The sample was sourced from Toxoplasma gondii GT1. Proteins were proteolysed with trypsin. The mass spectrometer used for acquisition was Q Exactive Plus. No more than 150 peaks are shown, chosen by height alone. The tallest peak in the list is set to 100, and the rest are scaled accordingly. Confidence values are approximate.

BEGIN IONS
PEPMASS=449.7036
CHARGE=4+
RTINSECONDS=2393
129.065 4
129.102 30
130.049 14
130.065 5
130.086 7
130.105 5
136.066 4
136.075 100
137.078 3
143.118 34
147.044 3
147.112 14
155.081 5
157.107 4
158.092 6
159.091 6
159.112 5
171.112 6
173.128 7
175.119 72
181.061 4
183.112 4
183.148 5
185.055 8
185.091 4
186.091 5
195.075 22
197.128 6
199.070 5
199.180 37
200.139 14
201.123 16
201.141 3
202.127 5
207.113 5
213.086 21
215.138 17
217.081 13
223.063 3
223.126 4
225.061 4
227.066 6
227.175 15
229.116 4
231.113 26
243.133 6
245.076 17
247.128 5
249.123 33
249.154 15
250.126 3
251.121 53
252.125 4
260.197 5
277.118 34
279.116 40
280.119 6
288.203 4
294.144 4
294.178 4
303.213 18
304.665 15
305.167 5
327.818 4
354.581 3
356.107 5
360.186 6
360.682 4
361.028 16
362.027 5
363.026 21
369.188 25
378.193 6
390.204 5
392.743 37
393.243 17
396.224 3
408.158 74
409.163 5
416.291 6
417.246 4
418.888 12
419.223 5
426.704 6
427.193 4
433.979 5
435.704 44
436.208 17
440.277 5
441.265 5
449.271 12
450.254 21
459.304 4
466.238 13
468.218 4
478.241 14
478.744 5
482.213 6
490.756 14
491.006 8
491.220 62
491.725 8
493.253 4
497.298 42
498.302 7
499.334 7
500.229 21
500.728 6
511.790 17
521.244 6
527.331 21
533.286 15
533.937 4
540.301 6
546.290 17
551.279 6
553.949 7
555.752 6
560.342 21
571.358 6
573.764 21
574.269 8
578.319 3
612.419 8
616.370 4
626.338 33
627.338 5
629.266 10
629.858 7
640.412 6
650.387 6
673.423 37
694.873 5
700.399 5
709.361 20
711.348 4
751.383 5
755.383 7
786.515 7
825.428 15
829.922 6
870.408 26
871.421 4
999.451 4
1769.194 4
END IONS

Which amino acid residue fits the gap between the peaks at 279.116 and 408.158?
The gap amounts to 129.042; the matching residue is glutamate (E) at residue mass 129.043.

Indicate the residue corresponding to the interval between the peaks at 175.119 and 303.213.
gap=128.094; residue=lysine (K); residue mass=128.095

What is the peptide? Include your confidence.
1) MFEIEFEDEEGHKR	near certain

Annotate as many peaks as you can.
157.107 → y1-H2O
158.092 → y1-NH3
175.119 → y1
249.154 → y4 2+
251.121 → a2
252.125 → a2 iso1
279.116 → b2
280.119 → b2 iso1
303.213 → y2
304.665 → y5-H2O 2+
305.167 → y5-H2O 2+ iso1
369.188 → y6-H2O 2+
378.193 → y6 2+
390.204 → internal FEI
408.158 → b3
409.163 → b3 iso1
426.704 → y7-H2O 2+
427.193 → y7-NH3 2+
435.704 → y7 2+
436.208 → y7 2+ iso1
440.277 → y3
491.220 → y8-H2O 2+
491.725 → y8-H2O 2+ iso1
497.298 → y4
498.302 → y4 iso1
500.229 → y8 2+
500.728 → y8 2+ iso1
521.244 → b4
573.764 → y9 2+
574.269 → y9 2+ iso1
626.338 → y5
627.338 → y5 iso1
755.383 → y6
870.408 → y7
999.451 → y8

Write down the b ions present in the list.
b2, b3 and b4.

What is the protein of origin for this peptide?
proline--tRNA ligase (TGGT1_219850, S7V2A6), residues 569 to 582.

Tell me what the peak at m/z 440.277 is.
Peak at m/z 440.277, assigned y3: the last 3 residues (HKR), charge 1+.